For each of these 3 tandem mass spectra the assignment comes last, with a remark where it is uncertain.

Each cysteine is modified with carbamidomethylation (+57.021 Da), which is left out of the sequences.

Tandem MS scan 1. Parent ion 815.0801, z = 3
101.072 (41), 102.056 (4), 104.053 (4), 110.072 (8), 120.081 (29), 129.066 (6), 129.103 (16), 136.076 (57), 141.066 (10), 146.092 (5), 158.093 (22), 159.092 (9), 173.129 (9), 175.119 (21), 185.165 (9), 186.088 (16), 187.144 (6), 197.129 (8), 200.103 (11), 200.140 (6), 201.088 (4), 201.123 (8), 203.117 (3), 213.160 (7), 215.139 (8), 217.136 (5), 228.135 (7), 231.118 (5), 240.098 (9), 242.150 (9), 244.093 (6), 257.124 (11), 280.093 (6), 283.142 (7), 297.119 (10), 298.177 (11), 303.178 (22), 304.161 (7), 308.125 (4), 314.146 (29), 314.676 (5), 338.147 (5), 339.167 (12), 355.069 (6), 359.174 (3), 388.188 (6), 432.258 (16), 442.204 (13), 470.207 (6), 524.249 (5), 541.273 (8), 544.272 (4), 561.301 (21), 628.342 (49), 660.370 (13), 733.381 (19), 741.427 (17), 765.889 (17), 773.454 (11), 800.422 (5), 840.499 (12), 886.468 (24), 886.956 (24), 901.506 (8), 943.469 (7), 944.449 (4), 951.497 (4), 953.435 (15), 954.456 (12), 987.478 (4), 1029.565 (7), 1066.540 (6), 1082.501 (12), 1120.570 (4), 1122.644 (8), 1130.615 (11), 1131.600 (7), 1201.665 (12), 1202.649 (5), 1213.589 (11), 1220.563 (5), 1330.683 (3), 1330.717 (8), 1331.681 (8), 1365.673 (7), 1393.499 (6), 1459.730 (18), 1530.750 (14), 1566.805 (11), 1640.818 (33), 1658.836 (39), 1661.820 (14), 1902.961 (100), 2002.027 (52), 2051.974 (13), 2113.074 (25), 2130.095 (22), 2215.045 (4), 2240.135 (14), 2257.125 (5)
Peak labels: {"y1 +R": 175.119, "y2 +E": 304.161, "y3 +K": 432.258, "y4 +E": 561.301, "y5 +V": 660.370, "y6 +L": 773.454, "y7 +Q": 901.506, "y8 +Q": 1029.565, "y9 +T": 1130.615, "y10 +A": 1201.665, "y11 +E": 1330.683, "y12 +Q[Deamidated]": 1459.730, "y13 +A": 1530.750, "y13²⁺": 765.889, "y14 +Q": 1658.836, "y15²⁺ +L": 886.468, "y16 +M": 1902.961, "y17 +V": 2002.027, "y18 +Q": 2130.095, "b2 +NA": 186.088, "b3 +Q": 314.146, "b4 +Q": 442.204, "b5 +V": 541.273, "y4-NH3": 544.272, "y14-H2O": 1640.818, "y16-NH3²⁺": 943.469, "y18-NH3": 2113.074, "y19-H2O": 2240.135, "y19-H2O²⁺": 1120.570, "b3-NH3": 297.119, "b5-NH3": 524.249, "a2": 158.093, "int(LV-CO)": 185.165, "int(AQ)": 200.103, "int(QV-CO)": 200.140, "int(AQ[Deamidated])": 201.088, "int(LV)": 213.160, "int(QV)": 228.135, "int(VM)": 231.118, "int(LQ)": 242.150, "int(QQ)": 257.124, "int(QVM)": 359.174, "imm Q": 101.072, "imm E": 102.056, "imm M": 104.053}
Best candidate: NAQQVMLQAQ[Deamidated]EATQQLVEKER
How sure: likely, 65%
Also possible: NAQQVMLQAQEATQ[Deamidated]QLVEKER - unlikely, 15%

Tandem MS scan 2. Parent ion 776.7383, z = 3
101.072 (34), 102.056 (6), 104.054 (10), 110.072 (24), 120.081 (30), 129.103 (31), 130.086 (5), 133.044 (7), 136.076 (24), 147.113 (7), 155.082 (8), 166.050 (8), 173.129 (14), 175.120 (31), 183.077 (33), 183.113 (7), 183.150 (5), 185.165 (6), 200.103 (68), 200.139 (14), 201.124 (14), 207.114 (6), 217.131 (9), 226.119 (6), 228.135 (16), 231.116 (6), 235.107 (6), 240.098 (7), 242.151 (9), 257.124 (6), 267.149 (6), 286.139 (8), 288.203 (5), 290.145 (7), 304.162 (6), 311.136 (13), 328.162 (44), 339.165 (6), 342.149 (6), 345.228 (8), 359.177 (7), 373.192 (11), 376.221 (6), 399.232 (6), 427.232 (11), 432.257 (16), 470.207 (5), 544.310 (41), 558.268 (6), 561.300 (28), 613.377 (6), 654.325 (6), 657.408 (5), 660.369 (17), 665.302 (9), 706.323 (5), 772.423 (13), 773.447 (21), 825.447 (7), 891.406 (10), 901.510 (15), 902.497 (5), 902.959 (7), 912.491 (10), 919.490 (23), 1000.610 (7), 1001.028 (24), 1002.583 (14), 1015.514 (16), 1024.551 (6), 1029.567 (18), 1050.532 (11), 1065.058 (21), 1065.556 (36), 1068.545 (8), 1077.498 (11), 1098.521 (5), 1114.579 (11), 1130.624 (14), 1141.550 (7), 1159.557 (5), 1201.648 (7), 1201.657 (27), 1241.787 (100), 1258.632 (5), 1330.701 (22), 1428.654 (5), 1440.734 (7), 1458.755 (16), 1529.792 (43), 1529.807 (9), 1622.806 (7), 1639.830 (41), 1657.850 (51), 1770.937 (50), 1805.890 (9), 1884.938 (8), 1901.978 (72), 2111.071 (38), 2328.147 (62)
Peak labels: {"y1 +R": 175.120, "y2 +E": 304.162, "y3 +K": 432.257, "y4 +E": 561.300, "y5 +V": 660.369, "y6 +L": 773.447, "y7 +Q": 901.510, "y8 +Q": 1029.567, "y9 +T": 1130.624, "y10 +A": 1201.657, "y11 +E": 1330.701, "y12 +Q": 1458.755, "y13 +A": 1529.792, "y14 +Q": 1657.850, "y15 +L": 1770.937, "y16 +M": 1901.978, "y17²⁺ +V": 1001.028, "y18²⁺ +Q": 1065.058, "b2 +AQ": 200.103, "b3 +Q": 328.162, "b4 +V": 427.232, "b5 +M": 558.268, "y12-H2O": 1440.734, "y14-H2O": 1639.830, "y16-NH3": 1884.938, "b2-NH3": 183.077, "b3-NH3": 311.136, "b6-NH3": 654.325, "b19-H2O²⁺": 1068.545, "int(QV-CO)": 200.139, "int(QV)": 228.135, "int(VM)": 231.116, "int(LQ)": 242.151, "int(QQ)": 257.124, "int(QVM)": 359.177, "int(MLQ)": 373.192, "imm Q": 101.072, "imm E": 102.056, "imm M": 104.054, "y18²⁺ isotope": 1065.556}
Best candidate: AQQVMLQAQEATQQLVEKER
How sure: confident, 99%
Also possible: none in contention
Cleavages seen: 18 of 19
Species: Trypanosoma brucei

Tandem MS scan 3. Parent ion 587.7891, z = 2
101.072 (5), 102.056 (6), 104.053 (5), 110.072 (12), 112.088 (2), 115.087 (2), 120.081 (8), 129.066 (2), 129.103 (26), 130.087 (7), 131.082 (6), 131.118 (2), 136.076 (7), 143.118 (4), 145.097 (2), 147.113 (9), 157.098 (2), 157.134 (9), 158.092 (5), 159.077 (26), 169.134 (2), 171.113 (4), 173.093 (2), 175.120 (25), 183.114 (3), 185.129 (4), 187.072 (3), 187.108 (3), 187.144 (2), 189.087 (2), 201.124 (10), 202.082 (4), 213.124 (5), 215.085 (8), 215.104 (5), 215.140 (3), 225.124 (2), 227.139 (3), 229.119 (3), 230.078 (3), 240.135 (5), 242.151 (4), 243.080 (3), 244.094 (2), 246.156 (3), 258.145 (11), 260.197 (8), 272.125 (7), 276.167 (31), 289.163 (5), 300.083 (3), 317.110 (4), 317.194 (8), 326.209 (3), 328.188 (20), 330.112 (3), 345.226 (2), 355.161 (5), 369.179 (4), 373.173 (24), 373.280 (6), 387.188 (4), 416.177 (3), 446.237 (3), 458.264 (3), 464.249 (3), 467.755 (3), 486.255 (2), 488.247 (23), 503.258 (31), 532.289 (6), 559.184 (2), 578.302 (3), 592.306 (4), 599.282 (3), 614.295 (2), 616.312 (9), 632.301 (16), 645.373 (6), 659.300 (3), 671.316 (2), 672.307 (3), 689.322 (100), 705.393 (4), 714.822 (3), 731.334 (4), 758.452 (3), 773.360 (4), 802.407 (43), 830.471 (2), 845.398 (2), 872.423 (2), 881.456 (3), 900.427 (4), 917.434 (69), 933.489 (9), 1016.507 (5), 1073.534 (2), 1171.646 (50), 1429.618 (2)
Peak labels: {"y1 +R": 175.120, "y2 +A": 246.156, "y3 +A": 317.194, "y4 +E": 446.237, "y5 +G": 503.258, "y6 +E": 632.301, "y7 +G": 689.322, "y8 +L": 802.407, "y9 +D": 917.434, "y10 +V": 1016.507, "y11 +G": 1073.534, "b2 +TG": 159.077, "b3 +V": 258.145, "b4 +D": 373.173, "b5 +L": 486.255, "y1-NH3": 158.092, "y6-H2O": 614.295, "y7-H2O": 671.316, "b3-H2O": 240.135, "b4-H2O": 355.161, "a2": 131.082, "a5": 458.264, "int(GV-CO)": 129.103, "int(LG-CO)": 143.118, "int(GV)": 157.098, "int(LG)": 171.113, "int(GE)": 187.072, "int(VD-CO)": 187.108, "int(DL-CO)": 201.124, "int(VD)": 215.104, "int(DL)": 229.119, "int(GEG)": 244.094, "int(GVD)": 272.125, "int(VDL)": 328.188, "imm E": 102.056, "imm R-NH3": 112.088}
Best candidate: TGVDLGEGEAAR
How sure: confident, 99%
Also possible: none in contention
Cleavages seen: 11 of 11
Species: Trypanosoma brucei

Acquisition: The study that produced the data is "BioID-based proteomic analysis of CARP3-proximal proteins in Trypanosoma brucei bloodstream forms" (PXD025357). Species of origin: Trypanosoma brucei. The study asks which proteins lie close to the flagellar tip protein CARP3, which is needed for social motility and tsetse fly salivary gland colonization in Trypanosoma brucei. Protease used: trypsin. Note that the instrument was Q Exactive. Fragment peaks have been charge-reduced to 1+ wherever their charge could be determined.